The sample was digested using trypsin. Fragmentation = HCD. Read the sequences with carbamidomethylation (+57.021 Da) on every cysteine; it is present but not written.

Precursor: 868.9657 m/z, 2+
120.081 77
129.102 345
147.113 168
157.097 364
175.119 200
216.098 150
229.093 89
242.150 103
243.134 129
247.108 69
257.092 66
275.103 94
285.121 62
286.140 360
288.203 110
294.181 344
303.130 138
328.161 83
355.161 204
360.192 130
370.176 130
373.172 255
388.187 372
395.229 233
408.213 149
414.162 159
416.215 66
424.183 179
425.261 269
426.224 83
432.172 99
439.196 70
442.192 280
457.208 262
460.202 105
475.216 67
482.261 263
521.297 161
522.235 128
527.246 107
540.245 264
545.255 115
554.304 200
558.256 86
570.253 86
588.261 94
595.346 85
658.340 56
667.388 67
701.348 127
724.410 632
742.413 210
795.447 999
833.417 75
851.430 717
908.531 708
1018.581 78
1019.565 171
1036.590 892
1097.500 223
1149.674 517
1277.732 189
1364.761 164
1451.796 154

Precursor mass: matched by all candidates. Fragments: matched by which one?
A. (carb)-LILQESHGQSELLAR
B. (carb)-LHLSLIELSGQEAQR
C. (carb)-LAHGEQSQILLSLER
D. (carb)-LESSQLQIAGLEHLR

Answer: D
Counting the matched b and y ions gives 2 for A, 3 for B, 2 for C and 19 for D.

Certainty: near certain
Ions assigned: 795.447 (y(7)), 1036.590 (y(9)), 908.531 (y(8)), 724.410 (y(6)), 1149.674 (y(10)), 157.097 (b(1)), 286.140 (b(2)), 129.102 (a(1)), 442.192 (b(4)-18), 425.261 (y(3)), 373.172 (b(3)), 355.161 (b(3)-18), 554.304 (y(4)), 175.119 (y(1)), 1277.732 (y(11)), 1019.565 (y(9)-17), 1364.761 (y(12)), 1451.796 (y(13)), 216.098 (internal SQ), 303.130 (internal SSQ), 243.134 (internal LE), 701.348 (b(6)), 288.203 (y(2)), 460.202 (b(4)), 242.150 (internal QL), 432.172 (internal ESSQ), 588.261 (b(5)), 570.253 (b(5)-18), 1018.581 (y(9)-18), 667.388 (y(5)), 416.215 (internal SSQL), 285.121 (internal SSQ-18)